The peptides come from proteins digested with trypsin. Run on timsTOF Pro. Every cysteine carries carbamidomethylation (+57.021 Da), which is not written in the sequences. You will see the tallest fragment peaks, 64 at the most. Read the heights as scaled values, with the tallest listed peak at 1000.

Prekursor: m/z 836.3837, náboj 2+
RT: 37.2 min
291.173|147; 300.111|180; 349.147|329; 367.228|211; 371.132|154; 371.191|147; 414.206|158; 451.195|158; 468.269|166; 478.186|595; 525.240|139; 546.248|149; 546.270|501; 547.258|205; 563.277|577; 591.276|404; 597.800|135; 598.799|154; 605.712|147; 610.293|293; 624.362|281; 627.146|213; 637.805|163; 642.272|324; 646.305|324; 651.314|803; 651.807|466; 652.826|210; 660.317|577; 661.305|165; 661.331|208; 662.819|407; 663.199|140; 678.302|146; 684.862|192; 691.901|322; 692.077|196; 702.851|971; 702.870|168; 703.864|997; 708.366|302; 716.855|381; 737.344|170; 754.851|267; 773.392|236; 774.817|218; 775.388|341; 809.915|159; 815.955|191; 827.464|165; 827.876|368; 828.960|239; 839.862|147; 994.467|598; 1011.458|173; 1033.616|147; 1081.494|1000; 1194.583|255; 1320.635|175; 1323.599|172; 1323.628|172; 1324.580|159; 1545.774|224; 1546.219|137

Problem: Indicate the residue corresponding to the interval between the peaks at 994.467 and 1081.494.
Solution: The interval measures 87.027 and matches serine (S), residue mass 87.032.

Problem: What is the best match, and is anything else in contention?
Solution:
1. YGQEISGYIDYAHR, near certain, 99%

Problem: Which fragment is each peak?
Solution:
m/z 1081.494: y9
m/z 994.467: y8
m/z 478.186: b4
m/z 563.277: a5
m/z 546.270: y4
m/z 591.276: b5
m/z 827.876: p-17^2
m/z 349.147: b3
m/z 754.851: y13^2
m/z 1194.583: y10
m/z 1011.458: b9
m/z 1323.628: y11
m/z 661.305: y5
m/z 371.191: int QEI
m/z 678.302: b6
m/z 597.800: y10^2

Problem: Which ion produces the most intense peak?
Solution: Assignment for m/z 1081.494: y9, i.e. the last 9 residues (SGYIDYAHR), charge 1+.

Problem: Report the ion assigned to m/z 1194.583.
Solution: m/z: 1194.583 | Ion: y10 | Description: the last 10 residues (ISGYIDYAHR), charge 1+

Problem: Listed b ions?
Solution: b3, b4, b5, b6 and b9.

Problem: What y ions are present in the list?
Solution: y4, y5, y8, y9, y10, y11 and y13.